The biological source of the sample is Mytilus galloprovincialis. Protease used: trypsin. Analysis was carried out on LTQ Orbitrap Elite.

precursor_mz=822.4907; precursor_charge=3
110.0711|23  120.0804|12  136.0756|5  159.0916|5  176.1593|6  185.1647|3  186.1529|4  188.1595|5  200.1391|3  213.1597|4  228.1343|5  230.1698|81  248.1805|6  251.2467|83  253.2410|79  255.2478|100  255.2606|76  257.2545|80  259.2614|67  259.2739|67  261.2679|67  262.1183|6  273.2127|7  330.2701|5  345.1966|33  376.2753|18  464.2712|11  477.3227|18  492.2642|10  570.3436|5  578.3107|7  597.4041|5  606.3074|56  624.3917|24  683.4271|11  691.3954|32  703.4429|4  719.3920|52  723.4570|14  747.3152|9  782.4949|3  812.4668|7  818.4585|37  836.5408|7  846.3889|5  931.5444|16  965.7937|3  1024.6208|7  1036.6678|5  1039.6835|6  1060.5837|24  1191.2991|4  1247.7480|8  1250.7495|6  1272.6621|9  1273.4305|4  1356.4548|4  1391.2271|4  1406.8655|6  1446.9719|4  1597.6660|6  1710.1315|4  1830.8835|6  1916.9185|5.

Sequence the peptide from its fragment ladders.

The precursor m/z of 822.4907 at charge 3+ translates to a neutral mass of 2464.450 Da.

From a start of water plus a proton (19.018), the y ions read from the C-terminal end:
y1 376.2753: +357.2575 = K(+229.16)
y2 477.3227: +101.0474 = T
y3 624.3917: +147.0690 = F
y4 723.4570: +99.0653 = V
y5 836.5408: +113.0838 = L/I
From the last y ion to the whole peptide (MH+): 1628.92 = a gap of unknown composition

b series | from N-terminus | start H+ (1.007):
b1 345.1966: +344.1893 = D with the terminal +229.16
b2 492.2642: +147.0676 = F
b3 606.3074: +114.0432 = N
b4 719.3920: +113.0846 = L/I
b5 818.4585: +99.0665 = V
b6 931.5444: +113.0859 = L/I
b7 1060.5837: +129.0393 = E
b9 1272.6621: +212.0784 = a gap that could be D + P

Joining the ladders at b 1272.6621 and y 836.5408: 357.26 = K(+229.16)

Partial sequence: (+229.16)-DFNLVLE<212.0784>K(+229.16)LVFTK(+229.16). Leu and Ile weigh the same, so both are written L.

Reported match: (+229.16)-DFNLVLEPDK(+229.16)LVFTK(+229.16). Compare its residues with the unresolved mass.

212.0784 = PD (calculated 212.080)
The peptide's calculated mass is 2464.455 Da.

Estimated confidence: secure, 99%
Fragment ions: 120.0804: immonium F | 230.1698: cleaved tag | 345.1966: b1 | 376.2753: y1 | 464.2712: a2 | 477.3227: y2 | 492.2642: b2 | 570.3436: PDK(+229.16) internal | 578.3107: a3 | 597.4041: y6 2+ | 606.3074: b3 | 624.3917: y3 | 683.4271: PDK(+229.16)L internal | 691.3954: a4 | 703.4429: y8 2+ | 719.3920: b4 | 723.4570: y4 | 782.4949: PDK(+229.16)LV internal | 818.4585: b5 | 836.5408: y5 | 931.5444: b6 | 1060.5837: b7 | 1272.6621: b9